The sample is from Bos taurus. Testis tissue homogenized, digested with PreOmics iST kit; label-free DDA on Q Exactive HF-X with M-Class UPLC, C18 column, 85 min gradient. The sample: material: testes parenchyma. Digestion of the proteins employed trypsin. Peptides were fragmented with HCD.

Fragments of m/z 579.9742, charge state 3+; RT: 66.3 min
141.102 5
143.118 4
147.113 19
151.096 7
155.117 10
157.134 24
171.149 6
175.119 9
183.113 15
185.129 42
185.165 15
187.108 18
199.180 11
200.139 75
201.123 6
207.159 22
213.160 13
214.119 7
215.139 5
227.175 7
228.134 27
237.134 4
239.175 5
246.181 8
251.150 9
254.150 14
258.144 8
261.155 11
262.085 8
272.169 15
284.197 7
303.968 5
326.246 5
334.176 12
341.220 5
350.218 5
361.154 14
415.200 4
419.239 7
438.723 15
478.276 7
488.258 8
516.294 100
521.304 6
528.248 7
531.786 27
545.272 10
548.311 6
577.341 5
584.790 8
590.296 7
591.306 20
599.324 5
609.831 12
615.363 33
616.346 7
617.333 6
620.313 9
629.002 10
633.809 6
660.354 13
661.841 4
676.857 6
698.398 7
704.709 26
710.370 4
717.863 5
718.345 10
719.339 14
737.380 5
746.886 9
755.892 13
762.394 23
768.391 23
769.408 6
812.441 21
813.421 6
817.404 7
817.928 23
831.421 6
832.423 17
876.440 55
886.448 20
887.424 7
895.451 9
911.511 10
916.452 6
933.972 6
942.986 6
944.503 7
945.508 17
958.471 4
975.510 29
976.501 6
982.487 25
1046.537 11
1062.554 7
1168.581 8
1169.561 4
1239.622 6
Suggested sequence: NLGTIAK[Carboxymethyl]SGTSEFLNK, 75%
Explained peaks: 147.113 y1, 200.139 a2, 228.134 b2, 261.155 y2, 521.304 y4, 584.790 y10++, 620.313 y11++, 676.857 y12++, 737.380 y6, 746.886 y14-H2O++, 755.892 y14++, 812.441 y15++, 895.451 y8, 982.487 y9, 1168.581 y10, 1239.622 y11